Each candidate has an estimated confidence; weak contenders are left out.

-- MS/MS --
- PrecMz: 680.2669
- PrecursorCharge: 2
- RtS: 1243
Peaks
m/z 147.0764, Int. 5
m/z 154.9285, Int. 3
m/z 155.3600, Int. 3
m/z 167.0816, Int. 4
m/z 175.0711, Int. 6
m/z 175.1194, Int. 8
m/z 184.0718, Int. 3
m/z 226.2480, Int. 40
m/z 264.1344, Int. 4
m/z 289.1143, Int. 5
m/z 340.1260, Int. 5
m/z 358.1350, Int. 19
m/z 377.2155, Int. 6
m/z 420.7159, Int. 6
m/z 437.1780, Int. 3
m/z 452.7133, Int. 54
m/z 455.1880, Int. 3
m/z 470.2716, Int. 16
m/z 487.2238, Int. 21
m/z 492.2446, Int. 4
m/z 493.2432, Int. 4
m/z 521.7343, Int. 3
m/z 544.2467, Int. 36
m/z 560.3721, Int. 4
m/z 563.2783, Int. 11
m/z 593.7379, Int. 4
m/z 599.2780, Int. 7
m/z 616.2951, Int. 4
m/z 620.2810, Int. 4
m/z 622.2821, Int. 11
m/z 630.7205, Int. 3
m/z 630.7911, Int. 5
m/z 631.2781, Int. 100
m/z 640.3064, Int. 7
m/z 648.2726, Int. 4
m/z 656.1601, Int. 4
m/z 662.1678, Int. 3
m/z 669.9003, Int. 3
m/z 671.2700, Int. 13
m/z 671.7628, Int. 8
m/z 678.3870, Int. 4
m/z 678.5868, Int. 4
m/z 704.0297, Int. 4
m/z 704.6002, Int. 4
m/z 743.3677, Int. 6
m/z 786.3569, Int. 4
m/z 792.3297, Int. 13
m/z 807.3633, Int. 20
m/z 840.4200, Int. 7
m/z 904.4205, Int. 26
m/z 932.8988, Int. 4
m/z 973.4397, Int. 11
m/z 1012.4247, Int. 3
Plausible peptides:
1. SSNS(ph)PPM(ox)ADTTR 0.99
Elemental formula: C49H83N16O25PS
Share of listed intensity explained: 63%
Cleavages seen: 8 of 11
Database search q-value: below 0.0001
Order taken from the database: P6-M7
Assigned peaks: y1 at 175.1194 | y3 at 377.2155 | y4 at 492.2446 | y5 at 563.2783 | y7 at 807.3633 | y8 at 904.4205 | y8(2+) at 452.7133 | b2 at 175.0711 | b3 at 289.1143 | y7-CH4SO at 743.3677 | y8-CH4SO at 840.4200 | y8-CH4SO(2+) at 420.7159 | y9-H3PO4 at 973.4397 | y9-H3PO4(2+) at 487.2238 | y10-H3PO4(2+) at 544.2467 | b4-H3PO4 at 358.1350 | b5-H3PO4 at 455.1880 | a2 at 147.0764 | precursor-H3PO4(2+) at 631.2781

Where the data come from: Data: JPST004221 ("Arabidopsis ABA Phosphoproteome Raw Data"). The sample was taken from Arabidopsis thaliana. Sample details: strain: Col-0; genotype: wild type; material: shoot; treatment: abscisic acid (ABA); dose: 50 µM; time: 90 min; extract: phosphopeptide enrichment (HAMMOC). Enzyme used for proteolysis: trypsin. Spectra were acquired by HCD fragmentation; the instrument was Q Exactive.